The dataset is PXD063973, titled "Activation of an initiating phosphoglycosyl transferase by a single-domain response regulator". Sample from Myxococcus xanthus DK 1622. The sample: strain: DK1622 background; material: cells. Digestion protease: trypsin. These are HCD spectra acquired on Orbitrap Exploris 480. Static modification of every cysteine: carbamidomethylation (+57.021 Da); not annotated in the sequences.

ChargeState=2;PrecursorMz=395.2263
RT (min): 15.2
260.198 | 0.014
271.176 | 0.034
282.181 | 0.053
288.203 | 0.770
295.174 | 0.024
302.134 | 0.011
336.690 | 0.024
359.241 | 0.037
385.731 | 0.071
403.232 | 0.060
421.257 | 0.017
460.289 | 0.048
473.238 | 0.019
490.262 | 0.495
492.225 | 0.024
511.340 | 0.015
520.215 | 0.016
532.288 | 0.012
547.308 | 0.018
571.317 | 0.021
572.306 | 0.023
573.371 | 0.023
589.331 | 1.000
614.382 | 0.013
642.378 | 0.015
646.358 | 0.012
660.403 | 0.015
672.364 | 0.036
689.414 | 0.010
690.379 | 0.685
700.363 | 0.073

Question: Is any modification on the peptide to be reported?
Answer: No, there is none to report.

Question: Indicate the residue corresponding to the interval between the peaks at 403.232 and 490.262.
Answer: gap=87.030; residue=serine (S); residue mass=87.032

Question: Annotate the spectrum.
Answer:
m/z 271.18: y2-NH3
m/z 282.18: b3-H2O
m/z 288.20: y2
m/z 302.13: VSD internal
m/z 336.69: y6-H2O++
m/z 403.23: y3
m/z 473.24: y4-NH3
m/z 490.26: y4
m/z 571.32: y5-H2O
m/z 572.31: y5-NH3
m/z 589.33: y5
m/z 672.36: y6-H2O
m/z 690.38: y6

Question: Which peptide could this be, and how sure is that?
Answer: VTVSDLR (prob. 99%)

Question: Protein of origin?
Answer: RNA polymerase sigma-70 factor, ECF subfamily (MXAN_6058, Q1CZI0), residues 184 to 190.

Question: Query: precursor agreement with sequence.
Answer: With a calculated m/z of 395.2269, the error comes to -1.5 ppm.

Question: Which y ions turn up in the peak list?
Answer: y2, y3, y4, y5 and y6.